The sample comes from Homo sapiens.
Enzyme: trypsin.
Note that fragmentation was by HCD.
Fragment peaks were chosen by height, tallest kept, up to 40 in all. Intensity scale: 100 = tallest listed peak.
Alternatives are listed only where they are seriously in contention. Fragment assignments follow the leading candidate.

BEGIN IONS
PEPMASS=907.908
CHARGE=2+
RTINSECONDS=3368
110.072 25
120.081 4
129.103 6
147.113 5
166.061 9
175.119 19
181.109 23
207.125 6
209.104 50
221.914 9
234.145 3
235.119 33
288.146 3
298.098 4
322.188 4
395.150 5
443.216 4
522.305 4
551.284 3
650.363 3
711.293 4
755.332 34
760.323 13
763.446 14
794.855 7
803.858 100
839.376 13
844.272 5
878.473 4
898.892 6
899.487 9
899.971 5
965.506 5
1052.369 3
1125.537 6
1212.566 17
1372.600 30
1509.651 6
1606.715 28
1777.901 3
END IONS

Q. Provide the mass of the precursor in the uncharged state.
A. Multiplying (m/z − 1.00728) by 2 gives a neutral mass of 1813.801 Da.

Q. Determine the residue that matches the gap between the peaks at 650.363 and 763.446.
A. The two peaks differ by 113.083; this matches leucine or isoleucine (L/I), residue mass 113.084.

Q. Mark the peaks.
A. y1 (175.119), y2 (322.188), y4 (522.305), y5 (650.363), y6 (763.446), y7 (878.473), y8 (965.506), y9 (1125.537), y10 (1212.566), y11 (1372.600), y12 (1509.651), y12++ (755.332), y13 (1606.715), y13++ (803.858), y14++ (839.376), b2 (209.104), b4 (443.216), b9 (1052.369), y13-H2O++ (794.855), b3-H2O (288.146), a2 (181.109), int. PH-CO (207.125), int. PH (235.119), int. HC[Carbamidomethyl] (298.098), int. PHC[Carbamidomethyl] (395.150), imm(H) (110.072), imm(F) (120.081)

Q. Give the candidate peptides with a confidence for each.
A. HAPHC[Carbamidomethyl]SC[Carbamidomethyl]SDLQSLFR
Assignment confidence: almost certain, 99%

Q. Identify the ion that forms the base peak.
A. The identity of the m/z 803.858 peak is y13++: the last 13 residues (PHCSCSDLQSLFR), charge 2+.

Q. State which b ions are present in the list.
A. b2, b4 and b9.